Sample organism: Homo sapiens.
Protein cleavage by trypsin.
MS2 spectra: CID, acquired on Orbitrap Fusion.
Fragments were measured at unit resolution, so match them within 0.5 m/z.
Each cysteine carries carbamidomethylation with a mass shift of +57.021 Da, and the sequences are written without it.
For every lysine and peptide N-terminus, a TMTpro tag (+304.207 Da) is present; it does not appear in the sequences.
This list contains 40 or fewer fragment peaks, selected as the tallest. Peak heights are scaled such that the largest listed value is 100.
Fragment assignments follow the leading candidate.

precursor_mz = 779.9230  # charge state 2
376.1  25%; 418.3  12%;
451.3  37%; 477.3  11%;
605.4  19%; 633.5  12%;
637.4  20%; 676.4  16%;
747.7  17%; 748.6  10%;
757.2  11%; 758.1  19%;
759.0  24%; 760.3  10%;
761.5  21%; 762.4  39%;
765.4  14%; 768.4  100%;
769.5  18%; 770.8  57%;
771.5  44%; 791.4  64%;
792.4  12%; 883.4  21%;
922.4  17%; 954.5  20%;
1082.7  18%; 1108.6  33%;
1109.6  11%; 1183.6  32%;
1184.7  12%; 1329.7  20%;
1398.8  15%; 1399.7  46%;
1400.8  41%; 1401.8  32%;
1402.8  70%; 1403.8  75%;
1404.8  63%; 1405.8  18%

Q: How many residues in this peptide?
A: The peptide has 9 residues.

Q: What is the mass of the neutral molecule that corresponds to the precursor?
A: The m/z less the proton mass (1.00728), all multiplied by 2, is 1557.831 Da.

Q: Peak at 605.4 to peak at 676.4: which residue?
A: The peaks are 71.0 apart, matching alanine (A) with residue mass 71.0.

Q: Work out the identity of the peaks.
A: 376.1 -> b1, 451.3 -> y1, 477.3 -> b2, 605.4 -> b3, 637.4 -> y3, 676.4 -> b4, 768.4 -> y4, 769.5 -> y4 isotope, 770.8 -> precursor-H2O++, 791.4 -> b5, 792.4 -> b5 isotope, 883.4 -> y5, 922.4 -> b6, 954.5 -> y6, 1082.7 -> y7, 1108.6 -> b8, 1109.6 -> b8 isotope, 1183.6 -> y8, 1184.7 -> y8 isotope

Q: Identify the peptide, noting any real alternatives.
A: ATQADMGEK
Match probability: 99%
Could also be: none in contention